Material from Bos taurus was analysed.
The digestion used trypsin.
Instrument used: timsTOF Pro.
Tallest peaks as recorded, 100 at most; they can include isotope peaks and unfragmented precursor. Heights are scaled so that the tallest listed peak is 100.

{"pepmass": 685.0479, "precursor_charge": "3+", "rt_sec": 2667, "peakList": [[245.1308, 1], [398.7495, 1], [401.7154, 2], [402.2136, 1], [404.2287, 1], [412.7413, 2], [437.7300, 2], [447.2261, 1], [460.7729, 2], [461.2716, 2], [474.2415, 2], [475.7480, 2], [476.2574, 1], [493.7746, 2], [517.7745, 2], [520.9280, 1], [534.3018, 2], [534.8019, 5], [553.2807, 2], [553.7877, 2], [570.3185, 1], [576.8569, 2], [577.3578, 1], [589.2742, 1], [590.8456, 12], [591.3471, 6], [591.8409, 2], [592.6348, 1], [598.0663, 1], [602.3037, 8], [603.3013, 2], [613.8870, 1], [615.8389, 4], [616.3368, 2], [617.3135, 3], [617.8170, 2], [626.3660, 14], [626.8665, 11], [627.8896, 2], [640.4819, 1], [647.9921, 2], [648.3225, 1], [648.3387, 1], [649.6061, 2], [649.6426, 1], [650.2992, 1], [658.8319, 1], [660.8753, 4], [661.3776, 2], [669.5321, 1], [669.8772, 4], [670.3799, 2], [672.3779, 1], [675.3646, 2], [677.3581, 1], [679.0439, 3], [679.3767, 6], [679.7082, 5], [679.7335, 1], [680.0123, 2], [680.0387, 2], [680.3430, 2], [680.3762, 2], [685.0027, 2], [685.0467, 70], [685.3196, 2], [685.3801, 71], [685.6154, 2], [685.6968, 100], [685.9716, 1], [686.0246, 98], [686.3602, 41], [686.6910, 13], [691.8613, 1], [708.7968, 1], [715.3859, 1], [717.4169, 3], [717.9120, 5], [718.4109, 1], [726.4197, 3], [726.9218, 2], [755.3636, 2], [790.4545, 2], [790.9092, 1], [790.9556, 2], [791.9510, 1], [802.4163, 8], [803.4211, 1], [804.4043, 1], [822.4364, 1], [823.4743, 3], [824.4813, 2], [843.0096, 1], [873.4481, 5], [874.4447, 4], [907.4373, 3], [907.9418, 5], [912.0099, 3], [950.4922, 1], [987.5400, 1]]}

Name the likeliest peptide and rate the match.
KARPQELPFLASIQNQGR, probability 99%

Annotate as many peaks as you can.
internal PF: 245.1308
y7²⁺: 401.7154
y7²⁺ isotope: 402.2136
b8²⁺: 460.7729
b8²⁺ isotope: 461.2716
y4: 474.2415
y9²⁺: 493.7746
b9²⁺: 534.3018
b10²⁺: 590.8456
b10²⁺ isotope: 591.3471
y5: 602.3037
y5 isotope: 603.3013
y11²⁺: 615.8389
y11²⁺ isotope: 616.3368
b11²⁺: 626.3660
b11²⁺ isotope: 626.8665
b12-H2O²⁺: 660.8753
b12-H2O²⁺ isotope: 661.3776
b12²⁺: 669.8772
b12²⁺ isotope: 670.3799
y12²⁺: 672.3779
p-H2O³⁺: 679.0439
p-NH3³⁺: 679.3767
p-NH3³⁺ isotope: 679.7082
p-NH3³⁺ 2nd isotope: 680.0387
p-NH3³⁺ 3rd isotope: 680.3762
p³⁺: 685.0467
p³⁺ isotope: 685.3801
y6: 715.3859
b13-H2O²⁺: 717.4169
b13-NH3²⁺: 717.9120
b13-NH3²⁺ isotope: 718.4109
b13²⁺: 726.4197
b13²⁺ isotope: 726.9218
b14²⁺: 790.4545
b14²⁺ isotope: 790.9556
y7: 802.4163
y7 isotope: 803.4211
b7: 823.4743
b7 isotope: 824.4813
y8: 873.4481
y8 isotope: 874.4447

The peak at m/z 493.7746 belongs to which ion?
That peak, m/z 493.7746, is y9²⁺: the last 9 residues (LASIQNQGR), charge 2+.

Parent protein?
Azurocidin (AZU1, A0AAA9RU90), residues 238 to 255.

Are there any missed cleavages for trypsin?
The number of missed sites is 1: after K1.

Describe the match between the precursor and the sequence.
Theoretical m/z 685.0482; mass error -0.5 ppm.